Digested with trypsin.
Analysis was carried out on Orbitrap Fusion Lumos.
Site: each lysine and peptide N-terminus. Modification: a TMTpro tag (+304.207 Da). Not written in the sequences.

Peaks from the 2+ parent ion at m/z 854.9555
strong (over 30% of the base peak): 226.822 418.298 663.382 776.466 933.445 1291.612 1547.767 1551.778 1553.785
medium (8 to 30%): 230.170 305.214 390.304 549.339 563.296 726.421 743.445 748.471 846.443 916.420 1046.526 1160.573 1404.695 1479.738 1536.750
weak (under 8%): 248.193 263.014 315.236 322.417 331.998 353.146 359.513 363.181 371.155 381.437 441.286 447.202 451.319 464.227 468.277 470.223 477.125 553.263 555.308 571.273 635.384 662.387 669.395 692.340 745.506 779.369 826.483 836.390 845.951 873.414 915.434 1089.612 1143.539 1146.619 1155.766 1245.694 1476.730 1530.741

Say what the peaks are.
363.18 (y3 +GMR); 464.23 (y4 +T); 563.30 (y5 +V); 692.34 (y6 +E); 779.37 (y7 +S); 836.39 (y8 +G); 933.45 (y9 +P); 1046.53 (y10 +I); 1160.57 (y11 +N); 1291.61 (y12 +M); 418.30 (b1 +I); 549.34 (b2 +M); 663.38 (b3 +N); 776.47 (b4 +I); 1146.62 (b8); 1245.69 (b9 +V); 447.20 (y4-NH3); 915.43 (y9-H2O); 916.42 (y9-NH3); 1143.54 (y11-NH3); 390.30 (a1); 635.38 (a3); 748.47 (a4); 845.95 (prec-H2O++); 846.44 (prec-NH3++); 371.16 (PGSE internal); 470.22 (PGSEV internal); 571.27 (PGSEVT internal); 305.21 (intact tag)

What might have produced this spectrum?
IMNIPGSEVTGMR (99%)

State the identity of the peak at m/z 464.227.
The ion y4 accounts for m/z 464.227: the last 4 residues (TGMR), charge 1+.